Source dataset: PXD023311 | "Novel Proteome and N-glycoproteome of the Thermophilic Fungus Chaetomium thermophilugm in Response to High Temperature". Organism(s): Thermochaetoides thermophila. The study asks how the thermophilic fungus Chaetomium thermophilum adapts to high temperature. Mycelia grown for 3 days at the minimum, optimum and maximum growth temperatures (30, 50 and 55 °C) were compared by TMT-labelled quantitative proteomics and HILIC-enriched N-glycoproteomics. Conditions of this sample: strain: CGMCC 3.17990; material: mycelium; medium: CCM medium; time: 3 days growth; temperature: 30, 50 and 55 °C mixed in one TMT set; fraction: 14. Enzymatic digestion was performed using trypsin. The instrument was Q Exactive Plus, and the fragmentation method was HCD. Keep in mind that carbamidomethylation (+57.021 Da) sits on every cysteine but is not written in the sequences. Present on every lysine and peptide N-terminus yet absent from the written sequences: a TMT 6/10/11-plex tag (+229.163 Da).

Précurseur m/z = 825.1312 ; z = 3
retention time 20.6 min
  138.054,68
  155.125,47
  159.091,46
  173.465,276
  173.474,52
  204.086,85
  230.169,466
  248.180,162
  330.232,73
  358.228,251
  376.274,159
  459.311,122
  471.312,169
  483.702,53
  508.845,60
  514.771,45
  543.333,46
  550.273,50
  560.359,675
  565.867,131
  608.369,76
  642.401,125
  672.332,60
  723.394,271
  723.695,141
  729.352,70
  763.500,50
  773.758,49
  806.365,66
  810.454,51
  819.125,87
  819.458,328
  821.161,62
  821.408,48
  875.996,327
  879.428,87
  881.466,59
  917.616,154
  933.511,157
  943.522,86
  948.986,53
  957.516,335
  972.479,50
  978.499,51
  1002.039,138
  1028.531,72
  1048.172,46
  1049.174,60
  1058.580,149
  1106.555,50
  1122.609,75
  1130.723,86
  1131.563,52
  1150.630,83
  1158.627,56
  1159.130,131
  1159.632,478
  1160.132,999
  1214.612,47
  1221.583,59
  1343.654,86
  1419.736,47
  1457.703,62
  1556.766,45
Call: QLHDGTFWENVKPSK
Confidence: 99%
Elemental formula: C105[13C]12H180N25[15N]3O30 | Bond coverage: 12 of 14 | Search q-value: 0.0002 | Source protein: Peptide transporter-like protein (CTHT_0062400, G0SE47) | Precursor neutral mass: 2472.372 Da | Order not shown by the fragments: G5-T6, P13-S14
Assignments: y3 (560.359), whole tag (230.169), b12(2+) (957.516), parent-NH3(3+) (819.458), y11(2+) (875.996), b4 (723.394), b1 (358.228), b2 (471.312), y1 (376.274), y12(2+) (933.511), y4 (917.616), y14(2+) (1058.580), y13(2+) (1002.039), y6(2+) (565.867), y4(2+) (459.311), parent-H2O(3+) (819.125), b9 (1343.654), y6 (1130.723), b3 (608.369), a1 (330.232), b7 (1028.531), b10(2+) (729.352), b10 (1457.703), b9(2+) (672.332), y5(2+) (508.845), b6 (881.466), b8 (1214.612), immonium W (159.091), y3-NH3 (543.333), b11 (1556.766), b7(2+) (514.771)